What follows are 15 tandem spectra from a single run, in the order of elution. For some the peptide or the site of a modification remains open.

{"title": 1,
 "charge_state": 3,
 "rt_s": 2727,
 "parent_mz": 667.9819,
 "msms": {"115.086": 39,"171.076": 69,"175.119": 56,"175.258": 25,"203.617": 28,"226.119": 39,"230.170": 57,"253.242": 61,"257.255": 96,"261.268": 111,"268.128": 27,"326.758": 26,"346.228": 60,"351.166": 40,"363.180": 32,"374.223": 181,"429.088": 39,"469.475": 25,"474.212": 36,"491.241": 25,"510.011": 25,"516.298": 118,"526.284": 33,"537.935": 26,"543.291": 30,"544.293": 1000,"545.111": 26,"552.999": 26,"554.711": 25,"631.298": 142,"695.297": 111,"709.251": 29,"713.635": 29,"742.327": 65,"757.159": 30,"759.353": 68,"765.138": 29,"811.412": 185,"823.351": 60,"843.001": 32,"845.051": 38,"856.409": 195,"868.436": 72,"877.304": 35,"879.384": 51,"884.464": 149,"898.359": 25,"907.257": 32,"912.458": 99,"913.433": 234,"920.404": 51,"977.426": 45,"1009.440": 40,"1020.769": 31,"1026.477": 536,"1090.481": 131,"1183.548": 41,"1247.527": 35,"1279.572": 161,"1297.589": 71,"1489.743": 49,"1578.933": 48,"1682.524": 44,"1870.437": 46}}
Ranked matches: {"(tmt)-GSP(ox)GPP(ox)GTP(ox)GPQGM(ox)QGMR": 0.70}
Peak identities: 175.119 is y1, 230.170 is whole tag, 268.128 is internal-P(ox)GP, 346.228 is a2, 363.180 is y3, 374.223 is b2, 474.212 is y4-NH3, 491.241 is y4, 516.298 is a4, 526.284 is b4-H2O, 544.293 is b4, 631.298 is y6-CH4SO, 695.297 is y6, 759.353 is y7-CH4SO, 811.412 is b7, 823.351 is y7, 856.409 is y8-CH4SO, 884.464 is a8, 912.458 is b8, 913.433 is y9-CH4SO, 920.404 is y8, 977.426 is y9, 1026.477 is y10-CH4SO, 1090.481 is y10, 1297.589 is y13-CH4SO

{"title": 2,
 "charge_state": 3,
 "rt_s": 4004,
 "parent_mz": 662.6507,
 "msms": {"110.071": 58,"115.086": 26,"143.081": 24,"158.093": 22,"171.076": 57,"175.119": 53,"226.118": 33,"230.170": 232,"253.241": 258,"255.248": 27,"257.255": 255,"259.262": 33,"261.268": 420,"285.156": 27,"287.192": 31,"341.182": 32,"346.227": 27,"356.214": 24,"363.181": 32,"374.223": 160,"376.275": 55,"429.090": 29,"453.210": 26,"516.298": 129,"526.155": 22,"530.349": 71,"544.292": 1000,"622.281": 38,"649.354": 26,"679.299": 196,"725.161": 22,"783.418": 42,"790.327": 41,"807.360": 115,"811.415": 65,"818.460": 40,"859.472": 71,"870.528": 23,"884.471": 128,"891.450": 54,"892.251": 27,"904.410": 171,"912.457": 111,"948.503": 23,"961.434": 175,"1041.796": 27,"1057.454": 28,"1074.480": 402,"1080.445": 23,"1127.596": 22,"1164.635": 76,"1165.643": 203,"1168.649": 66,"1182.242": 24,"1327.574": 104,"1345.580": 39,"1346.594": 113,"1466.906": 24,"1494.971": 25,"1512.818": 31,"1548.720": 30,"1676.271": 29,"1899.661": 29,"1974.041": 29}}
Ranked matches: {"(tmt)-GSP(ox)GPP(ox)GTP(ox)GPQGMQGMR": 0.70}
Peak identities: 143.081 is internal-P(ox)G-CO, 158.093 is y1-NH3, 171.076 is internal-P(ox)G, 175.119 is y1, 226.118 is internal-PQ, 230.170 is whole tag, 287.192 is b1, 346.227 is a2, 356.214 is b2-H2O, 363.181 is y3, 374.223 is b2, 453.210 is internal-P(ox)GPQG, 516.298 is a4, 544.292 is b4, 622.281 is y5, 679.299 is y6, 783.418 is a7, 790.327 is y7-NH3, 807.360 is y7, 811.415 is b7, 884.471 is a8, 904.410 is y8, 912.457 is b8, 961.434 is y9, 1057.454 is y10-NH3, 1074.480 is y10, 1327.574 is y13-H2O

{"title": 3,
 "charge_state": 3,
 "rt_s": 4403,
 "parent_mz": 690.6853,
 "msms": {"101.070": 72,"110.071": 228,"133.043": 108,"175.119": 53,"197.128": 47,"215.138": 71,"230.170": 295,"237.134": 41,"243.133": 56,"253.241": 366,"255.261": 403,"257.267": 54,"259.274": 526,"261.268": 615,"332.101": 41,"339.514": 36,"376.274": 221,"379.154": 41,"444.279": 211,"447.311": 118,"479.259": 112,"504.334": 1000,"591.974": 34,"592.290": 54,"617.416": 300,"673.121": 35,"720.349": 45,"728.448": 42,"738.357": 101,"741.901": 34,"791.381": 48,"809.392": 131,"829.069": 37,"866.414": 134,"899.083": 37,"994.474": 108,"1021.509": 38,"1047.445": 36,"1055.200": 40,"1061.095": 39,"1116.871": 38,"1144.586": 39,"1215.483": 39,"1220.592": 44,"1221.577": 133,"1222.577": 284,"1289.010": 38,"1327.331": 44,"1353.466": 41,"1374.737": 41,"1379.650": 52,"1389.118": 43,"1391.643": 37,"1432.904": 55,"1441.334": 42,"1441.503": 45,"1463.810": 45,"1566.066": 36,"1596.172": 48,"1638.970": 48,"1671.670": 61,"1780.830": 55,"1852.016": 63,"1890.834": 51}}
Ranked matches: {"EIVHMQAGQC(cam)GNQIGAK(tmt)": 0.99}
Theoretical neutral mass: 2069.0349 Da
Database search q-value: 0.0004
Peak identities: 101.070 is imm(Q), 110.071 is imm(H), 133.043 is imm(C(cam)), 215.138 is a2, 230.170 is whole tag, 243.133 is b2, 332.101 is internal-C(cam)GN, 376.274 is y1, 447.311 is y2, 479.259 is b4, 504.334 is y3, 592.290 is b5-H2O, 617.416 is y4, 720.349 is b6-H2O, 728.448 is y5-NH3, 738.357 is b6, 791.381 is b7-H2O, 809.392 is b7, 866.414 is b8, 994.474 is b9

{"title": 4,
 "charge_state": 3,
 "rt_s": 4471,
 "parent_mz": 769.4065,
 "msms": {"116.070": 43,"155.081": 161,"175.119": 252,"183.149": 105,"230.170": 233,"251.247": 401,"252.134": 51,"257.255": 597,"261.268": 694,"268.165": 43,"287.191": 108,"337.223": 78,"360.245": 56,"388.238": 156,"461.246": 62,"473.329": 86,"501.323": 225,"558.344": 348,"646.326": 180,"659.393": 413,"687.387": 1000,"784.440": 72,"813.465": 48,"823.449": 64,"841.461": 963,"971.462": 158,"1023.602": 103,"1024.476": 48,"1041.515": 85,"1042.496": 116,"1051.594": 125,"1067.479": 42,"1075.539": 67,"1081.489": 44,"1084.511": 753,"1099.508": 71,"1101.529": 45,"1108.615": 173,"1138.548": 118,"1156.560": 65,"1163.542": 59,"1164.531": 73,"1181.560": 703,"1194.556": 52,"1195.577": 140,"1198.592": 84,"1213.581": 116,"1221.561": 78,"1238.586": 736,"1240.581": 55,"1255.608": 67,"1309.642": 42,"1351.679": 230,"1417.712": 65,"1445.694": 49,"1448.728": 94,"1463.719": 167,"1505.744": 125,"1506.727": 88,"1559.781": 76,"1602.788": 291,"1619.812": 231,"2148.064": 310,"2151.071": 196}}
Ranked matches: {"(tmt)-GTLGEPGPLGPP(ox)GERGQTGQR": 0.75}
Peak identities: 155.081 is internal-PG, 175.119 is y1, 230.170 is whole tag, 252.134 is internal-PGP, 268.165 is internal-GPL, 287.191 is b1, 360.245 is a2, 388.238 is b2, 461.246 is y4, 473.329 is a3, 501.323 is b3, 558.344 is b4, 646.326 is y6, 659.393 is a5, 687.387 is b5, 784.440 is b6, 813.465 is a7, 823.449 is b7-H2O, 841.461 is b7, 971.462 is y9-NH3, 1023.602 is a9, 1051.594 is b9, 1084.511 is y10-NH3, 1101.529 is y10, 1108.615 is b10, 1181.560 is y11-NH3, 1198.592 is y11, 1238.586 is y12-NH3, 1255.608 is y12, 1351.679 is y13-NH3, 1448.728 is y14-NH3, 1505.744 is y15-NH3, 1602.788 is y16-NH3, 1619.812 is y16

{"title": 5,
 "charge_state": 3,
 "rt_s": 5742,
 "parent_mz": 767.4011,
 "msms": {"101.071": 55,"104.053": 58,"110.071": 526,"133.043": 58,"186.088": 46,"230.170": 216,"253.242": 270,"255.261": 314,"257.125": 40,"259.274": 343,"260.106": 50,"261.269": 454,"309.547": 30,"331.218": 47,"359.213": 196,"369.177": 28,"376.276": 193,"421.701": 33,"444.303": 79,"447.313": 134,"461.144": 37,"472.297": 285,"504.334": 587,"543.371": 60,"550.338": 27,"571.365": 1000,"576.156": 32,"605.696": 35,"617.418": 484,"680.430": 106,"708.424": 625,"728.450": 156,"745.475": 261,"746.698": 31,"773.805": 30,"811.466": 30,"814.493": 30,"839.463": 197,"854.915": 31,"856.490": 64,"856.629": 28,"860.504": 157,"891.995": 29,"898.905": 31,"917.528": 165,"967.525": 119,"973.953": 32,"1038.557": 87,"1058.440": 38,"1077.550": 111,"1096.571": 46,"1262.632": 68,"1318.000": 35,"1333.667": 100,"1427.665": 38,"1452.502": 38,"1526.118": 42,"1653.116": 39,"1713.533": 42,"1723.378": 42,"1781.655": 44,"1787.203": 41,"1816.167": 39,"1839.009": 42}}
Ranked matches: {"(tmt)-EIVHMQAGQC(cam)GN(deam)QIGAK(tmt)": 0.99}
Theoretical neutral mass: 2299.1819 Da
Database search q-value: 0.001
Peak identities: 101.071 is imm(Q), 104.053 is imm(M), 110.071 is imm(H), 133.043 is imm(C(cam)), 186.088 is internal-GQ, 230.170 is whole tag, 257.125 is internal-QAG, 260.106 is internal-MQ, 331.218 is a1, 359.213 is b1, 376.276 is y1, 444.303 is a2, 447.313 is y2, 461.144 is internal-QC(cam)GN(deam), 472.297 is b2, 504.334 is y3, 543.371 is a3, 571.365 is b3, 617.418 is y4, 680.430 is a4, 708.424 is b4, 728.450 is y5-NH3, 745.475 is y5, 811.466 is a5, 839.463 is b5, 860.504 is y6, 917.528 is y7, 967.525 is b6, 1038.557 is b7, 1077.550 is y8, 1262.632 is y10, 1333.667 is y11

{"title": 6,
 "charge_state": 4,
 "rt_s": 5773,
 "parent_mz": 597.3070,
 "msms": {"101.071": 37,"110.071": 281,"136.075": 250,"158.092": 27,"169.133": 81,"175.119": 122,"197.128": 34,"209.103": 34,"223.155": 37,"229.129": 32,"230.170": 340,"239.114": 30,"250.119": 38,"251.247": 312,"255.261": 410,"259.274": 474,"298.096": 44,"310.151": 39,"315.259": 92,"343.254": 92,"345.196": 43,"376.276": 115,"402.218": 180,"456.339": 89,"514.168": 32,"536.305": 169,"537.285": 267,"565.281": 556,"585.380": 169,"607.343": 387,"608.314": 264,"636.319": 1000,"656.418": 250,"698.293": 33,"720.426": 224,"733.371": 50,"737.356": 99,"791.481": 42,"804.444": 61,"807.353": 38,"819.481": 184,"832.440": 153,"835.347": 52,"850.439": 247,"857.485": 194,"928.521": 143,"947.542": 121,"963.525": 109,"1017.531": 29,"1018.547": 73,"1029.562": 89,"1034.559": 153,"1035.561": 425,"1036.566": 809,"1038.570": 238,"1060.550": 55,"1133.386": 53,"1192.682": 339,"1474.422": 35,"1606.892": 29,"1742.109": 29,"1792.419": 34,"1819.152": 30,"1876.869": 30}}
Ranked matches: {"(tmt)-N(deam)GYAPVLDC(cam)HTAHIAC(cam)K(tmt)": 0.99}
Theoretical neutral mass: 2385.1975 Da
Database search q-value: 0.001
Protein's organism: Mytilus galloprovincialis
Peak identities: 110.071 is imm(H), 136.075 is imm(Y), 230.170 is whole tag, 310.151 is internal-HTA, 345.196 is b1, 376.276 is y1, 402.218 is b2, 514.168 is internal-DC(cam)HT, 536.305 is y2, 537.285 is a3, 565.281 is b3, 607.343 is y3, 636.319 is b4, 720.426 is y4, 733.371 is b5, 804.444 is a6, 832.440 is b6, 857.485 is y5, 928.521 is y6, 1029.562 is y7, 1060.550 is b8

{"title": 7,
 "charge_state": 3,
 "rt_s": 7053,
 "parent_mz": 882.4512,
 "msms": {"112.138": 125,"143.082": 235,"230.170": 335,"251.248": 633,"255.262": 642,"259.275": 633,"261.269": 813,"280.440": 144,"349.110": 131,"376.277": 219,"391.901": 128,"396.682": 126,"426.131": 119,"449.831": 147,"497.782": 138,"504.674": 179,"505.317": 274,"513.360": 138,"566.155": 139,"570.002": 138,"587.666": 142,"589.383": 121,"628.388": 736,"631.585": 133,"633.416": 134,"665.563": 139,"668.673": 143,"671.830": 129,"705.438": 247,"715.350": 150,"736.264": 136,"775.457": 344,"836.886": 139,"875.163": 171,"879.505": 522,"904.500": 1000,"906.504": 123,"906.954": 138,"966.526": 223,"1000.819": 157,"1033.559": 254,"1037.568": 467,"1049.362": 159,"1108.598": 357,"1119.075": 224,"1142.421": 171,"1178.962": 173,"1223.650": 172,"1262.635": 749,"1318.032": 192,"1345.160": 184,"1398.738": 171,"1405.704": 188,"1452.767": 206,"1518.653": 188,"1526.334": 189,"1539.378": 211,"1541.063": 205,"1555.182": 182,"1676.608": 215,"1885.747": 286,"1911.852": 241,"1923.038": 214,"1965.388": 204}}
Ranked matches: {"(tmt)-VALDFEQEM(ox)QTAASSSSLEK(tmt)": 0.98}
Theoretical neutral mass: 2644.3308 Da
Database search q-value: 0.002
Protein's organism: Mytilus galloprovincialis
Peak identities: 230.170 is whole tag, 376.277 is y1, 505.317 is y2, 513.360 is b3, 628.388 is b4, 705.438 is y4, 775.457 is b5, 879.505 is y6, 904.500 is b6, 966.526 is y7, 1037.568 is y8, 1108.598 is y9

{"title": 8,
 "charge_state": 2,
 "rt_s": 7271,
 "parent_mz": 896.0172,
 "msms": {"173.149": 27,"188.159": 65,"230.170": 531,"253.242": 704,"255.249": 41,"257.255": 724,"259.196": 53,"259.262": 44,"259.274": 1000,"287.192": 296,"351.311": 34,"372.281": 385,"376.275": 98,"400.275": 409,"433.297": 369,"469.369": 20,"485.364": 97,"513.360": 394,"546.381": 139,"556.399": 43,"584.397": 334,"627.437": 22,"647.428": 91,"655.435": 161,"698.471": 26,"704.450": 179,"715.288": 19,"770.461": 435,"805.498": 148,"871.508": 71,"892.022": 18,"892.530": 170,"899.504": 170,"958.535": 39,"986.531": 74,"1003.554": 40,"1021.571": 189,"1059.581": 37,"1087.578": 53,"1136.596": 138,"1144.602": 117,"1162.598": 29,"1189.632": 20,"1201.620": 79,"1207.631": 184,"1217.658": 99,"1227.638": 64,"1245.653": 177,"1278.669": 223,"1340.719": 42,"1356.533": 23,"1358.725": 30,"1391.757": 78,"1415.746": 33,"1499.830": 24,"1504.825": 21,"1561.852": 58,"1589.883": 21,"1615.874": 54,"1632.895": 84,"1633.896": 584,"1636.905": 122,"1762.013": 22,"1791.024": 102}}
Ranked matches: unassigned

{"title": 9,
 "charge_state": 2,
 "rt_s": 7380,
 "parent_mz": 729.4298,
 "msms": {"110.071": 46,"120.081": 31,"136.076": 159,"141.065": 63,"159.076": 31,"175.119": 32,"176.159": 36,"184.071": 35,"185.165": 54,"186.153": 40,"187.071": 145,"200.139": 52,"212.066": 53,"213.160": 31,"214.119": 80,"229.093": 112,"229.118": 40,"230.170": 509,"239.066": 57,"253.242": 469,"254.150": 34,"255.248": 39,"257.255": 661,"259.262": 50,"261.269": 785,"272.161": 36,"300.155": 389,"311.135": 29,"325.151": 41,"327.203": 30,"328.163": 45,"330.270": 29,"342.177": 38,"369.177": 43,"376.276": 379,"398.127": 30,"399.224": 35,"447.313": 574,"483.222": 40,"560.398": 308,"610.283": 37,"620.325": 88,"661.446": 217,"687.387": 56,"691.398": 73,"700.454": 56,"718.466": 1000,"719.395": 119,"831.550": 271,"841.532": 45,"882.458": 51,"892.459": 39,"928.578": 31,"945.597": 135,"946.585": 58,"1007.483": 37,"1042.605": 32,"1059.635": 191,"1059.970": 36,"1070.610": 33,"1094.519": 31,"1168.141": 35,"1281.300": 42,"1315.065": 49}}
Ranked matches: {"ADLVNNLGTIAK(tmt)": 0.99}
Theoretical neutral mass: 1456.8452 Da
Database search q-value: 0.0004
Peak identities: 159.076 is a2, 185.165 is internal-LV-CO, 187.071 is b2, 213.160 is internal-LV, 214.119 is internal-VN, 229.093 is internal-NN, 229.118 is internal-DL, 230.170 is whole tag, 272.161 is a3, 300.155 is b3, 327.203 is internal-LVN, 328.163 is internal-VNN, 342.177 is internal-NNL, 376.276 is y1, 399.224 is b4, 447.313 is y2, 560.398 is y3, 610.283 is b6-NH3, 661.446 is y4, 700.454 is y5-H2O, 718.466 is y5, 831.550 is y6, 945.597 is y7, 1042.605 is y8-NH3, 1059.635 is y8

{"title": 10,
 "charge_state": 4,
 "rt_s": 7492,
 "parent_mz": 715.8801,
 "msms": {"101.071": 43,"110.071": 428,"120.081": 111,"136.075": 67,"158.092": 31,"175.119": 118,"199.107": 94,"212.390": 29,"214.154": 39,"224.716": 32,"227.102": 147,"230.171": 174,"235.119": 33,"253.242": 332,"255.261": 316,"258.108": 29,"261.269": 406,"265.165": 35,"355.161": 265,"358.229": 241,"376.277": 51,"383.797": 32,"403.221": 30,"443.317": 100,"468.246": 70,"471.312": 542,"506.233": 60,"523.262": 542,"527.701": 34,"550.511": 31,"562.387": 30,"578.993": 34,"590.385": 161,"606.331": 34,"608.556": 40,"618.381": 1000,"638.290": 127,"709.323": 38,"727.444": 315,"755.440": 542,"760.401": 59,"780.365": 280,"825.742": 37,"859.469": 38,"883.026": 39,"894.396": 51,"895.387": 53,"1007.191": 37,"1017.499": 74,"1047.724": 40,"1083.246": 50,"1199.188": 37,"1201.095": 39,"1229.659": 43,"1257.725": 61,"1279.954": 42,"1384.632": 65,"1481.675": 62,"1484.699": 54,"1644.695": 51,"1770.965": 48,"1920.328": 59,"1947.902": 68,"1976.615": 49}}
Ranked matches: {"(tmt)-QLFHPEQLVTGK(tmt)EDAAN(deam)NYAR": 0.99}
Theoretical neutral mass: 2859.4921 Da
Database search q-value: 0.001
Peak identities: 101.071 is imm(Q), 110.071 is imm(H), 120.081 is imm(F), 136.075 is imm(Y), 158.092 is y1-NH3, 175.119 is y1, 199.107 is internal-PE-CO, 227.102 is internal-PE, 230.171 is whole tag, 235.119 is internal-HP, 258.108 is internal-EQ, 355.161 is internal-PEQ, 358.229 is b1, 443.317 is a2, 468.246 is internal-PEQL, 471.312 is b2, 506.233 is y4-NH3, 523.262 is y4, 590.385 is a3, 618.381 is b3, 638.290 is y5, 709.323 is y6, 727.444 is a4, 755.440 is b4, 780.365 is y7, 895.387 is y8

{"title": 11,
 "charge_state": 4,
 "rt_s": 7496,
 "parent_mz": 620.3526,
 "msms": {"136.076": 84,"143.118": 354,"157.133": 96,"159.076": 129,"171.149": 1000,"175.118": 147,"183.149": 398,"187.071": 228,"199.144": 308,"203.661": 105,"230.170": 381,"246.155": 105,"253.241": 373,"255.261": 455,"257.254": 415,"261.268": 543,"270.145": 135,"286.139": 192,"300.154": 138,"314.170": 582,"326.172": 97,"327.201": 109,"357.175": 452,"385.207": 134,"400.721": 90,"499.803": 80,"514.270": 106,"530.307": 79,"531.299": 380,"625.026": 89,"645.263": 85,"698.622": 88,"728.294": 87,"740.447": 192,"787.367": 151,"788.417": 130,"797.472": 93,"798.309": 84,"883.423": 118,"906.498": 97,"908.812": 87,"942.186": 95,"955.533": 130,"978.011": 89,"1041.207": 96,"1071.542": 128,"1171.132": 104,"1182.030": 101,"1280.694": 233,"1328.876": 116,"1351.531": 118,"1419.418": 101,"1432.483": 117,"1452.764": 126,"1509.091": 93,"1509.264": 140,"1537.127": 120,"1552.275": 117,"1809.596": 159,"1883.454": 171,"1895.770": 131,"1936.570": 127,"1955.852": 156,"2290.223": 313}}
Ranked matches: {"VVDALGIPIDGK(tmt)GPLGTDERAR": 0.90}
Theoretical neutral mass: 2477.3805 Da
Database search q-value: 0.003
Protein's organism: Mytilus galloprovincialis
Peak identities: 171.149 is a2, 175.118 is y1, 199.144 is b2, 230.170 is whole tag, 246.155 is y2, 286.139 is internal-VDA, 300.154 is internal-DAL, 314.170 is b3, 326.172 is internal-PID, 357.175 is internal-DALG, 385.207 is b4, 514.270 is y4-NH3, 531.299 is y4, 740.447 is internal-PIDGK(tmt), 787.367 is y7-NH3, 797.472 is internal-PIDGK(tmt)G, 1071.542 is y10

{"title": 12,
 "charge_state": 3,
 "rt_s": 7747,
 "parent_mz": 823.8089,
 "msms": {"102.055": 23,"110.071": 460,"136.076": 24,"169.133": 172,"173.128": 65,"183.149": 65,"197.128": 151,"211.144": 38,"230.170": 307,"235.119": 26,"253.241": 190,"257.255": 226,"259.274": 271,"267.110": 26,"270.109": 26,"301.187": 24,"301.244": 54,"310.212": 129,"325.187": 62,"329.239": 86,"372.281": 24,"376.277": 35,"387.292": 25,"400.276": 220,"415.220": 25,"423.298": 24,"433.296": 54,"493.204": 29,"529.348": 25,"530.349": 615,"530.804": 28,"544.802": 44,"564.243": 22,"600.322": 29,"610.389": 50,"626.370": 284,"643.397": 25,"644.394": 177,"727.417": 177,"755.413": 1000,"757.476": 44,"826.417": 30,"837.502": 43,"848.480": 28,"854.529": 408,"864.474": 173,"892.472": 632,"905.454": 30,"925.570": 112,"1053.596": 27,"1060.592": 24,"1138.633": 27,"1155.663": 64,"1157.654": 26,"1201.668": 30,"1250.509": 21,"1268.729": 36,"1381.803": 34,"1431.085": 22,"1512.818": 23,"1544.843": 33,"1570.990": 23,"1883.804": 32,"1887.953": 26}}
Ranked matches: not identified

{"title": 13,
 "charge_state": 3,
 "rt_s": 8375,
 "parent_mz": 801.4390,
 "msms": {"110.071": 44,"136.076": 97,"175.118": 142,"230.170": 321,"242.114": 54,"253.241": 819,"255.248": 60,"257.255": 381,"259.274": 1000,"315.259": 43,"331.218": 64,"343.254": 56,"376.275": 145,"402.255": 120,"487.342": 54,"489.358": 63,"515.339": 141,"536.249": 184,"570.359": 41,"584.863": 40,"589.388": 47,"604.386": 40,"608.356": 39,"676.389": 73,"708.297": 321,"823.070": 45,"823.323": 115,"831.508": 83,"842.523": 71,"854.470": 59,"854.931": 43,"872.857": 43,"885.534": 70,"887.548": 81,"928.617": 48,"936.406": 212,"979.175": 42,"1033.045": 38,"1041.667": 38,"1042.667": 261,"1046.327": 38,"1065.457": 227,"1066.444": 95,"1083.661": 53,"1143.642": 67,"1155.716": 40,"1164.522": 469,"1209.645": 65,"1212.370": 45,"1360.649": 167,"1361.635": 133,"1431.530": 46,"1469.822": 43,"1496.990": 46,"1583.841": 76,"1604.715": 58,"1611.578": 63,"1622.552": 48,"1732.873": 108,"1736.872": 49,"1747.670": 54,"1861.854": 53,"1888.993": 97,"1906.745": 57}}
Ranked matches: none found

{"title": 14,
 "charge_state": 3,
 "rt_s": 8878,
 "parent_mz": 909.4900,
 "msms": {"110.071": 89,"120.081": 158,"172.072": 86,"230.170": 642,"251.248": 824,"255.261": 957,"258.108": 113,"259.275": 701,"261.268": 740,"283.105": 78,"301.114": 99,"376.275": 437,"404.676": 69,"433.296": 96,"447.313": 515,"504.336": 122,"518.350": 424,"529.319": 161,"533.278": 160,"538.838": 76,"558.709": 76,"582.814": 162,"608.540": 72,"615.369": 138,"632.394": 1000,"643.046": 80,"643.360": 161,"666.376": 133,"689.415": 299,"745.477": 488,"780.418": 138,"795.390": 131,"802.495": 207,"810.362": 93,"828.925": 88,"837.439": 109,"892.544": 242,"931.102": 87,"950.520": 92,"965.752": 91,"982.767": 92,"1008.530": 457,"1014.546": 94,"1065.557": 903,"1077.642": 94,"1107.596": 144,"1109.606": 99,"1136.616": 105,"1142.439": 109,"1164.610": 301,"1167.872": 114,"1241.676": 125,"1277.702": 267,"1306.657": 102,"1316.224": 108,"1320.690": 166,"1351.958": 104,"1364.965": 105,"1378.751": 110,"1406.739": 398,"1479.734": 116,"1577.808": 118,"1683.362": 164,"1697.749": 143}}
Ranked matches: unknown

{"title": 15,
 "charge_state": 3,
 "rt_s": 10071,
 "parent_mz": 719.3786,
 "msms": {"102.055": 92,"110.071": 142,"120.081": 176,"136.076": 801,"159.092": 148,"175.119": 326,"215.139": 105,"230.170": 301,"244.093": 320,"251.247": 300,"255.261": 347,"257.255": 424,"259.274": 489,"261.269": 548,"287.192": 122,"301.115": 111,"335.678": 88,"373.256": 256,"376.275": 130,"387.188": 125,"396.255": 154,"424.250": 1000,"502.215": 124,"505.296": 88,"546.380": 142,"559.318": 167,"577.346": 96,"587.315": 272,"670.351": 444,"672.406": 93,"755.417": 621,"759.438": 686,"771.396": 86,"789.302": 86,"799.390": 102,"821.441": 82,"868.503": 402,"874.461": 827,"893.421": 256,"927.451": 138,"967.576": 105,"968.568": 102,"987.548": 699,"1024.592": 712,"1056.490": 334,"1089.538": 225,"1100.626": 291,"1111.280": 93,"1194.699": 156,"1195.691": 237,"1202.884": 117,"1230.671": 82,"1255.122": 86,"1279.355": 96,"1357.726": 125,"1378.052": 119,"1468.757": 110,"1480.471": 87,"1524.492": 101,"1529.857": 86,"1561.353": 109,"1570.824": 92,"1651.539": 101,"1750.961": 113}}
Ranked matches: {"(tmt)-GHYT(-h2o)EGAELIDSALDVVR": 0.85}
Theoretical neutral mass: 2155.1112 Da
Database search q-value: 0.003
Protein's organism: Mytilus galloprovincialis
Peak identities: 102.055 is imm(E), 110.071 is imm(H), 136.076 is imm(Y), 175.119 is y1, 230.170 is whole tag, 287.192 is b1, 335.678 is b4^2, 373.256 is y3, 387.188 is internal-IDSA, 396.255 is a2, 424.250 is b2, 559.318 is a3, 587.315 is b3, 670.351 is b4, 672.406 is y6, 759.438 is y7, 771.396 is a5, 799.390 is b5, 874.461 is y8, 927.451 is b7, 987.548 is y9, 1056.490 is b8, 1100.626 is y10, 1357.726 is y13, 1468.757 is y14-H2O

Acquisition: The sample was taken from Mytilus galloprovincialis. The sample: run type: fraction series; material: gills; mixed conditions: control, solvent control (acetone) and TDCPP 10 µg/L at 7 and 28 days; extract: high pH reversed-phase peptide fraction; fraction: fraction 4. Enzymatic digestion was performed using trypsin. MS/MS acquired on LTQ Orbitrap Elite.